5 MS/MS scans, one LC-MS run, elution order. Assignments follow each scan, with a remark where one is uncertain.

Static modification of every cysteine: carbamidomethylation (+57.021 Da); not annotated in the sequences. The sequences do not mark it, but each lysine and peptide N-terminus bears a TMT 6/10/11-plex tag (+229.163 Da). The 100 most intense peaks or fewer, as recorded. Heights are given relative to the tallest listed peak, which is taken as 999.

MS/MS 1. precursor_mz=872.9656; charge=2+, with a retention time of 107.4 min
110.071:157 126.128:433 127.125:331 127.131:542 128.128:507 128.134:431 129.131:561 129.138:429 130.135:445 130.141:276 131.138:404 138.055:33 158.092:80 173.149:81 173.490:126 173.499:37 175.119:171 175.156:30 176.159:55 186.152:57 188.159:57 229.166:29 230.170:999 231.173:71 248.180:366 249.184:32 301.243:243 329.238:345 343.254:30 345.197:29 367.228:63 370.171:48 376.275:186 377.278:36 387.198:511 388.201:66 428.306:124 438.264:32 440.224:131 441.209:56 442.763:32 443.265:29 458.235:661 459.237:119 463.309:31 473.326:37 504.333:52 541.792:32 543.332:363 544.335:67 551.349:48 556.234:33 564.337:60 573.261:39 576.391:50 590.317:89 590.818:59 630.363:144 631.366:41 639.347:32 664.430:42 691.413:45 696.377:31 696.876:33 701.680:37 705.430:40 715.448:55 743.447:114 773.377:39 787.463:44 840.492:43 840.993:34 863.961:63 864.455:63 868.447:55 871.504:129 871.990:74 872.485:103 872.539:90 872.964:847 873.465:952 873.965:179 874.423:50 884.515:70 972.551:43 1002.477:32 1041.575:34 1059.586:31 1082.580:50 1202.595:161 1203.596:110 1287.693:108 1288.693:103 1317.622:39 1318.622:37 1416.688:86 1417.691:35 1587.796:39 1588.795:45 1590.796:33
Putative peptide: VVDSLQTSLDAE(-18.01)TR
Posterior probability: 70%
Close rivals: VVDSLQTSLDAET(-18.01)R (confidence 20%)
Positional isomers that this scan does not fully resolve.
Peak identities (best match): tag reporter = 126.13, tag reporter = 127.13, tag reporter = 127.13, tag reporter = 128.13, tag reporter = 128.13, tag reporter = 129.13, tag reporter = 129.14, tag reporter = 130.14, tag reporter = 130.14, tag reporter = 131.14, y1-NH3 = 158.09, y1 = 175.12, cleaved tag = 230.17, cleaved tag isotope = 231.17, a1 = 301.24, b1 = 329.24, y3-NH3 = 370.17, y3 = 387.20, y3 isotope = 388.20, b2 = 428.31, y4-H2O = 440.22, y4-NH3 = 441.21, y4 = 458.24, y4 isotope = 459.24, b3 = 543.33, b3 isotope = 544.34, y5-NH3 = 556.23, y5 = 573.26, b4 = 630.36, b4 isotope = 631.37, a5 = 715.45, b5 = 743.45, y7 = 773.38, precursor-H2O 2+ = 863.96, precursor-H2O 2+ isotope = 864.46, precursor 2+ = 872.96, precursor 2+ isotope = 873.47, precursor 2+ 2nd isotope = 873.97, b7 = 972.55, y9 = 1002.48, b8-H2O = 1041.58, b8 = 1059.59, y11 = 1202.60, y11 isotope = 1203.60, b10 = 1287.69, b10 isotope = 1288.69, y12 = 1317.62, y12 isotope = 1318.62, y13 = 1416.69, y13 isotope = 1417.69

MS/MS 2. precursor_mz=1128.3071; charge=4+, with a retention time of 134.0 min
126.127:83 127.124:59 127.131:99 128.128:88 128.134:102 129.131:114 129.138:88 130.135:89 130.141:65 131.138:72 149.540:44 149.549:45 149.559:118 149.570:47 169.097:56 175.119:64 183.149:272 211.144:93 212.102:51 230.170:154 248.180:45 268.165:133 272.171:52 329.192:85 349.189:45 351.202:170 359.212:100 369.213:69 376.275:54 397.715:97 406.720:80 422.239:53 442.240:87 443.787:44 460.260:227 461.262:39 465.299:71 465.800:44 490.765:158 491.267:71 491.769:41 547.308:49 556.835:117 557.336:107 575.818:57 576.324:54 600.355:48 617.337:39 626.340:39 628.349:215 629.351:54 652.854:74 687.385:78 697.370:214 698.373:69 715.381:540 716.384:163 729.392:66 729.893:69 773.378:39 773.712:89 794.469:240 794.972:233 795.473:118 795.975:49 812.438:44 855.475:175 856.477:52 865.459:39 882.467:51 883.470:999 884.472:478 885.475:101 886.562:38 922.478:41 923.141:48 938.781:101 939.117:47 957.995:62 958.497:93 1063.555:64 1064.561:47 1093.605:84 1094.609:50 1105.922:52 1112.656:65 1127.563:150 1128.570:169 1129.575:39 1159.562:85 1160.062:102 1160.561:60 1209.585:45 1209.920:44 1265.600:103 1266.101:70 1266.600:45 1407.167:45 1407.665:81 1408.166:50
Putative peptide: ETPASPAPIGTAAGGTSPWPDSNSDRWDSEEPELSKPGR selected as M+2
Posterior probability: 90%
Mods: only the fixed ones
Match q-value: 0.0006
Residues the ladder does not order: P3-A4, P8-I9, G10-S17, P18-W19, P20-D21, S22-D25, R26-D28, S29-E31, P32-E33, L34-K36, P37-G38
Peak identities: tag reporter = 126.13, tag reporter = 127.12, tag reporter = 127.13, tag reporter = 128.13, tag reporter = 128.13, tag reporter = 129.13, tag reporter = 129.14, tag reporter = 130.14, tag reporter = 130.14, tag reporter = 131.14, PA internal = 169.10, y1 = 175.12, PI-CO internal = 183.15, PI internal = 211.14, cleaved tag = 230.17, PIG internal = 268.17, y3 = 329.19, b1 = 359.21, PIGT internal = 369.21, y6 2+ = 443.79, b2 = 460.26, b2 isotope = 461.26, y8 2+ = 556.84, y8 2+ isotope = 557.34, a4 = 600.36, b4 = 628.35, b4 isotope = 629.35, a5 = 687.39, b5-H2O = 697.37, b5-H2O isotope = 698.37, b5 = 715.38, b5 isotope = 716.38, y11 2+ = 729.39, y11 2+ isotope = 729.89, y18 3+ = 773.38, y18 3+ isotope = 773.71, b6 = 812.44, a7 = 855.48, a7 isotope = 856.48, b7-H2O = 865.46, b7 = 883.47, b7 isotope = 884.47, b7 2nd isotope = 885.48, y6 = 886.56, y14 2+ = 958.00, y14 2+ isotope = 958.50, b9 = 1093.61, b9 isotope = 1094.61, y8 = 1112.66, y18 2+ = 1159.56, y18 2+ isotope = 1160.06, y18 2+ 2nd isotope = 1160.56, y20 2+ = 1265.60, y20 2+ isotope = 1266.10, y20 2+ 2nd isotope = 1266.60, y22 2+ = 1407.17, y22 2+ isotope = 1407.67, y22 2+ 2nd isotope = 1408.17

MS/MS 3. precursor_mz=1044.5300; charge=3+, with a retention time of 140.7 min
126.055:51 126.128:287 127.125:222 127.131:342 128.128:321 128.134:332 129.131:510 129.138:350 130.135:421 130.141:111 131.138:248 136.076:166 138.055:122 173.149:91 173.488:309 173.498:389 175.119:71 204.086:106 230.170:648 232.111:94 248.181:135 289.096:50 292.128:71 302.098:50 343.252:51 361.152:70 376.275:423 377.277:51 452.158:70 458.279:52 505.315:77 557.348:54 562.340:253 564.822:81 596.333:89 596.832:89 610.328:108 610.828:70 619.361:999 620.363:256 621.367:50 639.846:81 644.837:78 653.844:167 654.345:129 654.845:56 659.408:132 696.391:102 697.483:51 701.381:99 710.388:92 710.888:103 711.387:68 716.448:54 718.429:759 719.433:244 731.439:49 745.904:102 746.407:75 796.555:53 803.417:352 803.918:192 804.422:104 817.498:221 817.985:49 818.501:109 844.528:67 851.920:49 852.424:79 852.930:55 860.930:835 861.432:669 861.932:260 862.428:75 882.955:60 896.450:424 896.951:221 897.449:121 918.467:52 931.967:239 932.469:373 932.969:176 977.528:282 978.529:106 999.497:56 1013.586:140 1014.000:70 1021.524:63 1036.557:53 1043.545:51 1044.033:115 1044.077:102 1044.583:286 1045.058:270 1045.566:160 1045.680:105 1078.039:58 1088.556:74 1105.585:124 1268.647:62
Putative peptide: RMLTISQCSLADDAAYQCVVGGEK selected as M+1
Posterior probability: 99%
Mods: only the fixed ones
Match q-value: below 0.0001
Residues the ladder does not order: R1-T4, S6-C8
Peak identities: tag reporter = 126.13, tag reporter = 127.13, tag reporter = 127.13, tag reporter = 128.13, tag reporter = 128.13, tag reporter = 129.13, tag reporter = 129.14, tag reporter = 130.14, tag reporter = 130.14, tag reporter = 131.14, immonium Y = 136.08, cleaved tag = 230.17, QC internal = 289.10, YQ internal = 292.13, ADD internal = 302.10, CSL internal = 361.15, y1 = 376.28, y1 isotope = 377.28, YQC internal = 452.16, y2 = 505.32, y3 = 562.34, b8 2+ = 610.33, b8 2+ isotope = 610.83, y4 = 619.36, y4 isotope = 620.36, y4 2nd isotope = 621.37, b9-H2O 2+ = 644.84, b9 2+ = 653.84, b9 2+ isotope = 654.35, b9 2+ 2nd isotope = 654.85, b10-H2O 2+ = 701.38, b10 2+ = 710.39, b10 2+ isotope = 710.89, b10 2+ 2nd isotope = 711.39, y5 = 718.43, y5 isotope = 719.43, b4 = 731.44, b11 2+ = 745.90, b11 2+ isotope = 746.41, b12 2+ = 803.42, b12 2+ isotope = 803.92, b12 2+ 2nd isotope = 804.42, y6 = 817.50, y6 isotope = 818.50, b5 = 844.53, b13-H2O 2+ = 851.92, b13-NH3 2+ = 852.42, b13-NH3 2+ isotope = 852.93, b13 2+ = 860.93, b13 2+ isotope = 861.43, b13 2+ 2nd isotope = 861.93, b13 2+ 3rd isotope = 862.43, b14 2+ = 896.45, b14 2+ isotope = 896.95, b14 2+ 2nd isotope = 897.45, b15 2+ = 931.97, b15 2+ isotope = 932.47, b15 2+ 2nd isotope = 932.97, y7 = 977.53, y7 isotope = 978.53, y8-NH3 = 1088.56, y8 = 1105.59, y9 = 1268.65

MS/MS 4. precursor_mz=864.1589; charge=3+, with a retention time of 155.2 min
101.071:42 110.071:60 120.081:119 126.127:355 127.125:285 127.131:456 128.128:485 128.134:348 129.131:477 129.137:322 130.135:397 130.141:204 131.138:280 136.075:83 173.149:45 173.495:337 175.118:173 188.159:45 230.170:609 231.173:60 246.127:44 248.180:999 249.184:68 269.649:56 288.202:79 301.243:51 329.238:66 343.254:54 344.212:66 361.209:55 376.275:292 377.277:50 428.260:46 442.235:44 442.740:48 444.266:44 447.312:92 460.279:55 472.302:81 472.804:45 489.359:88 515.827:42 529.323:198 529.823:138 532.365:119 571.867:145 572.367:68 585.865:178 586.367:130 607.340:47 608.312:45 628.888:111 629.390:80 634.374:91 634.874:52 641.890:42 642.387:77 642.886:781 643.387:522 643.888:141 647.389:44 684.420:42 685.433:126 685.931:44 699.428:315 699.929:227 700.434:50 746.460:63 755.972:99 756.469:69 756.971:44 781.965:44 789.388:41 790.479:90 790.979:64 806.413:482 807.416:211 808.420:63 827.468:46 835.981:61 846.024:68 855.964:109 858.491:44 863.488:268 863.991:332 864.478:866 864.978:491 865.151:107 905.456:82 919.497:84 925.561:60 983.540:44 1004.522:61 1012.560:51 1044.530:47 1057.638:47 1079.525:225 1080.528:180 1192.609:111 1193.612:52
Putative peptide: VKQENLNLICIPTSFQAR selected as M+1
Posterior probability: 99%
Mods: only the fixed ones
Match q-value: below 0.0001
Residues the ladder does not order: K2-E4, P12-T13, S14-A17
Peak identities: immonium Q = 101.07, immonium F = 120.08, tag reporter = 126.13, tag reporter = 127.13, tag reporter = 127.13, tag reporter = 128.13, tag reporter = 128.13, tag reporter = 129.13, tag reporter = 129.14, tag reporter = 130.14, tag reporter = 130.14, tag reporter = 131.14, y1 = 175.12, cleaved tag = 230.17, cleaved tag isotope = 231.17, a1 = 301.24, b1 = 329.24, b4 2+ = 472.30, b4 2+ isotope = 472.80, b5 2+ = 529.32, b5 2+ isotope = 529.82, b6 2+ = 585.87, b6 2+ isotope = 586.37, y5 = 608.31, b7-NH3 2+ = 634.37, b7-NH3 2+ isotope = 634.87, b7 2+ = 642.89, b7 2+ isotope = 643.39, b7 2+ 2nd isotope = 643.89, b8 2+ = 699.43, b8 2+ isotope = 699.93, b8 2+ 2nd isotope = 700.43, b9 2+ = 755.97, b9 2+ isotope = 756.47, b9 2+ 2nd isotope = 756.97, y7-NH3 = 789.39, y7 = 806.41, y7 isotope = 807.42, y7 2nd isotope = 808.42, b10-NH3 2+ = 827.47, b10 2+ = 835.98, y8 = 919.50, b5 = 1057.64, y9 = 1079.53, y9 isotope = 1080.53, y10 = 1192.61, y10 isotope = 1193.61

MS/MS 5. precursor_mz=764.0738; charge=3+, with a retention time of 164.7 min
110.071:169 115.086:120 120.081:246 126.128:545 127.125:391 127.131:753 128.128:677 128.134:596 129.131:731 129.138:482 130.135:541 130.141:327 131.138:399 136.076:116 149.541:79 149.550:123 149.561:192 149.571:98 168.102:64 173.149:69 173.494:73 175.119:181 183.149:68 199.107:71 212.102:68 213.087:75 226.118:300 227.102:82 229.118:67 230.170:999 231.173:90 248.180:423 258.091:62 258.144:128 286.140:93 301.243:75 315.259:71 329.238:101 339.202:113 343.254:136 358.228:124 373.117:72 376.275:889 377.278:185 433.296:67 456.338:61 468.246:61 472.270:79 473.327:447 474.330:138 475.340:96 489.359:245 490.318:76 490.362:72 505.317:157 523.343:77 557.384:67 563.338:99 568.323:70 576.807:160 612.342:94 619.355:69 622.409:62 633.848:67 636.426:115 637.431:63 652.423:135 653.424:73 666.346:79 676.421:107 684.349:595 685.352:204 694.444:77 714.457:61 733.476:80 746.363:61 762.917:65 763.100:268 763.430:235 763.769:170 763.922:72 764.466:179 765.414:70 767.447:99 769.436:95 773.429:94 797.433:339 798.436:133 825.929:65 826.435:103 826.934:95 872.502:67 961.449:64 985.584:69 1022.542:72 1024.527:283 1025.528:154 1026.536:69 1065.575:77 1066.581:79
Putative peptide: QNPDIPQLEPCDYLK selected as M+2
Posterior probability: 99%
Mods: only the fixed ones
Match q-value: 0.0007
Residues the ladder does not order: P3-D4, P6-Q7, L8-E9, P10-C11
Peak identities: tag reporter = 126.13, tag reporter = 127.13, tag reporter = 127.13, tag reporter = 128.13, tag reporter = 128.13, tag reporter = 129.13, tag reporter = 129.14, tag reporter = 130.14, tag reporter = 130.14, tag reporter = 131.14, immonium Y = 136.08, cleaved tag = 230.17, cleaved tag isotope = 231.17, IPQ internal = 339.20, b1 = 358.23, PCD internal = 373.12, y1 = 376.28, y1 isotope = 377.28, PQLE internal = 468.25, b2 = 472.27, y2 = 489.36, y2 isotope = 490.36, y3 = 652.42, y3 isotope = 653.42, b4 = 684.35, b4 isotope = 685.35, y4 = 767.45, a5 = 769.44, b5 = 797.43, b5 isotope = 798.44, b7 = 1022.54, y6 = 1024.53, y6 isotope = 1025.53, y6 2nd isotope = 1026.54

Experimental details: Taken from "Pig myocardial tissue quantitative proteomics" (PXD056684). The sample was taken from Sus scrofa domesticus. The sample: strain: Large White; material: myocardial tissue. The digest was prepared with trypsin. These are HCD spectra acquired on Orbitrap Fusion.